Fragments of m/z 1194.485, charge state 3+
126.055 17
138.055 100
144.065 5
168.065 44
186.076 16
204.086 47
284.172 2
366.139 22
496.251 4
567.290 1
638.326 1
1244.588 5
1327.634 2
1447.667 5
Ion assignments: 284.17 = y(2) +HK, 496.25 = y(4) +PD, 567.29 = y(5) +A, 638.33 = y(6) +A, 138.06 = HexNAc fragment, 144.07 = HexNAc fragment, 168.07 = HexNAc-2H2O, 186.08 = HexNAc-H2O, 204.09 = HexNAc, 366.14 = HexHexNAc, 1244.59 = Y0, 1447.67 = Y1
Sequence: NLSYEAAPDHK, glycosylated (about 2337 Da of glycan, composition uncertain) [very likely, 90%]

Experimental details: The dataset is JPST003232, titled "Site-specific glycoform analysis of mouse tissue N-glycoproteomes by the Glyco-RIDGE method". The biological source of the sample is Mus musculus. Tissue proteins digested, glycopeptides enriched and desialylated (sialidase), optionally fractionated on ODS; analysed on monolithic column nanoLC with LTQ Orbitrap Velos, data-dependent HCD. Sample details: material: kidney. Digestion of the proteins employed trypsin. Spectrometer: LTQ Orbitrap Velos.